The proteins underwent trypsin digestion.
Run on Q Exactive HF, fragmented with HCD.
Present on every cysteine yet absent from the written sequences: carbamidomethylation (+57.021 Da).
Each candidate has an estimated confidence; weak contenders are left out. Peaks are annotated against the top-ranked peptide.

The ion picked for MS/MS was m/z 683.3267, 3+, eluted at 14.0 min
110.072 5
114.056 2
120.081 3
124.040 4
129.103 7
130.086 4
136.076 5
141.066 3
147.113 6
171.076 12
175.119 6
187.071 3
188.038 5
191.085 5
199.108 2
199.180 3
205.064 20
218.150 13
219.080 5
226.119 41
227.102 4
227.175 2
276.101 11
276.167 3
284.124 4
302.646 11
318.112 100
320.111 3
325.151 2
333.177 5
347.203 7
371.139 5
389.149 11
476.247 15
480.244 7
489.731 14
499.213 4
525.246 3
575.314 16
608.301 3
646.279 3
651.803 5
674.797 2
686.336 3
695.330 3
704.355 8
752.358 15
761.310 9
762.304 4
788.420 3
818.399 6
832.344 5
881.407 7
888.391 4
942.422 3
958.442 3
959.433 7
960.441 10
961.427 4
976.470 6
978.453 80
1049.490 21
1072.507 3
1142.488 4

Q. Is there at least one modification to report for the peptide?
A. Affirmative: deamidation on N2.

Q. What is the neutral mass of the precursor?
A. Applying (m/z − 1.00728) × 3 yields 2046.958 Da.

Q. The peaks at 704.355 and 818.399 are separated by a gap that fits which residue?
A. A difference of 114.044 is observed; it matches asparagine (N), residue mass 114.043.

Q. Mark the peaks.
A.
| m/z | ion |
|---|---|
| 175.119 | y1+ |
| 276.167 | y2+ |
| 347.203 | y3+ |
| 476.247 | y4+ |
| 575.314 | y5+ |
| 704.355 | y6+ |
| 818.399 | y7+ |
| 976.470 | y9+ |
| 187.071 | b2+ |
| 888.391 | b9+ |
| 959.433 | b10+ |
| 1072.507 | b11+ |
| 110.072 | Imm-H |
| 136.076 | Imm-Y |

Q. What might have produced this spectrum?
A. AN(+0.98)SYSVHGAALGTNEVEATR (confident)

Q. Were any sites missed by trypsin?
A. None were missed.

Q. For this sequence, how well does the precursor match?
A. That is an error of -1.2 ppm, since the calculated m/z is 683.3275.